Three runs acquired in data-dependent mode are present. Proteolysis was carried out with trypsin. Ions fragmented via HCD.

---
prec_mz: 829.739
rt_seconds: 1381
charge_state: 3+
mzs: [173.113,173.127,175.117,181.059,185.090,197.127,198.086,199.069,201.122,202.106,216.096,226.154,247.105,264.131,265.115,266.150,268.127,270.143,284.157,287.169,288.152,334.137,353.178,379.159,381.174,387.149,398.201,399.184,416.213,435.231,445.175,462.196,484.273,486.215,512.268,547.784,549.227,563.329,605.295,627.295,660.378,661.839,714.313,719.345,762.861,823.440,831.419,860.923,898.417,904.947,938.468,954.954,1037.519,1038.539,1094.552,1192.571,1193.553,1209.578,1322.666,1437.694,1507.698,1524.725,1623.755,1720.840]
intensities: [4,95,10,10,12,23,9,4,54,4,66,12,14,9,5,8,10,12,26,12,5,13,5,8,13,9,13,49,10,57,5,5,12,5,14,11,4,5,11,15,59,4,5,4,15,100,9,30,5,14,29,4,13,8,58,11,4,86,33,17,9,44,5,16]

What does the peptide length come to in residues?
22 residues.

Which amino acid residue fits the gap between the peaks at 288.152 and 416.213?
It works out to 128.061, which fits glutamine (Q) (residue mass 128.059).

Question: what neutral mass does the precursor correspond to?
Evaluating 3 × (m/z − 1.00728) gives 2486.195 Da.

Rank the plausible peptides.
SLSQYTSPVSDLDGVDYPKPYR - high

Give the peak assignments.
175.12 y1; 435.23 y3; 563.33 y4; 660.38 y5; 823.44 y6; 938.47 y7; 1037.52 y8; 1094.55 y9; 547.78 y9^2+; 1209.58 y10; 605.30 y10^2+; 1322.67 y11; 661.84 y11^2+; 1437.69 y12; 719.35 y12^2+; 1524.73 y13; 762.86 y13^2+; 1720.84 y15; 860.92 y15^2+; 954.95 y17^2+; 201.12 b2; 288.15 b3; 416.21 b4; 1192.57 y10-NH3; 1507.70 y13-NH3; 270.14 b3-H2O; 398.20 b4-H2O; 399.18 b4-NH3; 173.13 a2; 185.09 internal-SP; 197.13 internal-PV; 198.09 internal-SQ-H2O; 216.10 internal-SQ; 226.15 internal-PK; 247.11 internal-YT-H2O; 265.12 internal-YT; 266.15 internal-SPV-H2O; 284.16 internal-SPV; 379.16 internal-SQY; 387.15 internal-DGVD; 512.27 internal-PVSDL; 627.30 internal-PVSDLD

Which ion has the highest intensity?
It is y6 at m/z 823.440: the last 6 residues (YPKPYR), charge 1+.

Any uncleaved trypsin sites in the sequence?
Count: 0.